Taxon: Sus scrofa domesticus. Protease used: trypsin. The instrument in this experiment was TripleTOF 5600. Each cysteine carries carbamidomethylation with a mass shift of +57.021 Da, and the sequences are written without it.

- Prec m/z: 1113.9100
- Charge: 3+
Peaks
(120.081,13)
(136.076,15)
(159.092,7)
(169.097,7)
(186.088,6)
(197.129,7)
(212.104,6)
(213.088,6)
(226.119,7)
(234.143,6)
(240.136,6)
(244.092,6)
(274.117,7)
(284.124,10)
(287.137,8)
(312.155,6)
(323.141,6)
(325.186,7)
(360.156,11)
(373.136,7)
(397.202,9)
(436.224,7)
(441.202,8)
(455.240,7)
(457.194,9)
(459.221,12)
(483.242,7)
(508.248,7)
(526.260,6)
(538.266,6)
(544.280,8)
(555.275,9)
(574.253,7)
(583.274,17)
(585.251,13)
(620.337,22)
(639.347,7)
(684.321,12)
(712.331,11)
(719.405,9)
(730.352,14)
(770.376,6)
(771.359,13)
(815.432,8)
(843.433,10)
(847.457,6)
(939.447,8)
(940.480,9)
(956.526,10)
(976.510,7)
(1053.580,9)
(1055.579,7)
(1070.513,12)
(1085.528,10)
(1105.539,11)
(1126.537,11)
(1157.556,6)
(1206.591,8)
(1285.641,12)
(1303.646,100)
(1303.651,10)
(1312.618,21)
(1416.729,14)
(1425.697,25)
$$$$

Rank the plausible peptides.
GGEEPLPEGLFWLLVTGQIPTEEQVSWLSK, very high

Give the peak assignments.
1425.697 b13, 620.337 y5, 1312.618 b12, 583.274 b6, 1416.729 y12, 730.352 PEGLFW internal, 585.251 PTEEQ internal, 120.081 Imm-F, 684.321 PTEEQV internal, 1285.641 y11-H2O, 1126.537 b11, 1105.539 y9, 843.433 y15-NH3 2+, 1303.651 y11, 284.124 PEG internal, 457.194 PTEE internal, 555.275 a6, 719.405 y6, 544.280 y9-H2O 2+, 1206.591 y10, 976.510 y8, 159.092 Imm-W, 373.136 b4, 244.092 b3, 234.143 y2, 847.457 y7

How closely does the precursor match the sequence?
The m/z should be 1113.9098 in theory, so the error is +0.2 ppm.